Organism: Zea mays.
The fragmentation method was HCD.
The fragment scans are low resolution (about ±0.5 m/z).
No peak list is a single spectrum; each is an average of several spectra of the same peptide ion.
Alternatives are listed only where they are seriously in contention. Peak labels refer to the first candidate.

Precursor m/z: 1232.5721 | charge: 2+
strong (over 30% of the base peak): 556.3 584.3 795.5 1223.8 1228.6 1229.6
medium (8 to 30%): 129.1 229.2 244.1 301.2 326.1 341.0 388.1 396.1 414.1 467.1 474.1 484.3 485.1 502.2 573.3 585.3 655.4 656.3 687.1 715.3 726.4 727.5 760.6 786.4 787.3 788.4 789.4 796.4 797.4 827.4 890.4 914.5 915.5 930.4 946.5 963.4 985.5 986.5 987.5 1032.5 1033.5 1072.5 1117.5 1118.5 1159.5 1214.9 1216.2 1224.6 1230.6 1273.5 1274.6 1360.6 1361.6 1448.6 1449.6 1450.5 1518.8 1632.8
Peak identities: {"244.1": "y2", "301.2": "y3", "388.1": "y4", "584.3": "y6", "655.4": "y7", "726.4": "y8", "827.4": "y9", "914.5": "y10", "985.5": "y11", "1072.5": "y12", "1159.5": "y13", "1273.5": "y15", "1360.6": "y16", "1518.8": "y18", "1632.8": "y19", "502.2": "b5", "573.3": "b6", "129.1": "y1-H2O", "326.1": "b3-H2O", "414.1": "b4-NH3", "484.3": "b5-H2O", "485.1": "b5-NH3", "556.3": "b6-NH3", "687.1": "b7-NH3", "474.1": "a5", "946.5": "b9 or y21 2+", "1223.8": "precursor-H2O 2+", "585.3": "y6 iso1", "656.3": "y7 iso1", "727.5": "y8 iso1", "915.5": "y10 iso1", "1274.6": "y15 iso1", "1361.6": "y16 iso1"}
Proposed peptides:
  QSQSAAMQNGTSGGSSASTAAPVSGPK | 99%
Modified residues: none
Chemical formula: C97H162N32O41S
Calculated mass: 2463.1296 Da
Explained intensity: 50%
Bonds covered: 17 of 26